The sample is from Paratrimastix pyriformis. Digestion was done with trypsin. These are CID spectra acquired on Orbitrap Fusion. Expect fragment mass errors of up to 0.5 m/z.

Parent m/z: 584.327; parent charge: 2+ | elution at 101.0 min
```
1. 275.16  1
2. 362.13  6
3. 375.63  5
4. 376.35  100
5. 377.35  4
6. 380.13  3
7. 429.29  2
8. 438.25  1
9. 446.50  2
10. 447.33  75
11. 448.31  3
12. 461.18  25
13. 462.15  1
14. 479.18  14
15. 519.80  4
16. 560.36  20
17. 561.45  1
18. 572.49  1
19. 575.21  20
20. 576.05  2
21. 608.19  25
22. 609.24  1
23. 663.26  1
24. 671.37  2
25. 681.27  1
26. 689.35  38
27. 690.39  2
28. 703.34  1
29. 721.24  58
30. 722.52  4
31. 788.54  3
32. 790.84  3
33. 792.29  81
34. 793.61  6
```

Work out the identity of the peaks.
376.35 = y1+ +K(tmt), 447.33 = y2+ +A, 560.36 = y3+ +L, 689.35 = y4+ +E, 788.54 = y5+ +V, 519.80 = y7++ +YS, 380.13 = b3+ +(ac)-SYS, 479.18 = b4+ +V, 608.19 = b5+ +E, 721.24 = b6+ +L, 792.29 = b7+ +A, 362.13 = b3-H2O+, 461.18 = b4-H2O+, 575.21 = precursor-H2O++, 377.35 = y1+ iso1, 448.31 = y2+ iso1, 462.15 = b4-H2O+ iso1, 561.45 = y3+ iso1, 609.24 = b5+ iso1, 690.39 = y4+ iso1

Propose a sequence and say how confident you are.
(ac)-SYSVELAK(tmt)
Certainty: high, 99%
Alternatives: none close

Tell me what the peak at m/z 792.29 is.
m/z 792.29, ion b7+, the first 7 residues (SYSVELA), charge 1+.